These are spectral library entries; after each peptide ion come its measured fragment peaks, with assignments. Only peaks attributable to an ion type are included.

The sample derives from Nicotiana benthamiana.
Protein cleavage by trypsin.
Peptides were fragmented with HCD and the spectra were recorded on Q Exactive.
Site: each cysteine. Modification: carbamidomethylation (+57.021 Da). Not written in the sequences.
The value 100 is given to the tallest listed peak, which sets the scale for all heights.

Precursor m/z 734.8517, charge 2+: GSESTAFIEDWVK
159.091 / 17 Imm-W
171.075 / 16 int ST-H2O
189.086 / 16 int ST
199.071 / 30 int SE-H2O
217.081 / 23 int SE
219.112 / 13 int AF
256.092 / 49 b3-H2O
274.103 / 18 b3
343.125 / 16 b4-H2O
432.260 / 32 y3
515.212 / 13 b6-H2O
547.289 / 23 y4
676.329 / 43 y5
789.415 / 52 y6
936.484 / 100 y7
1007.521 / 71 y8
1108.565 / 49 y9
1195.597 / 54 y10
Match confidence: secure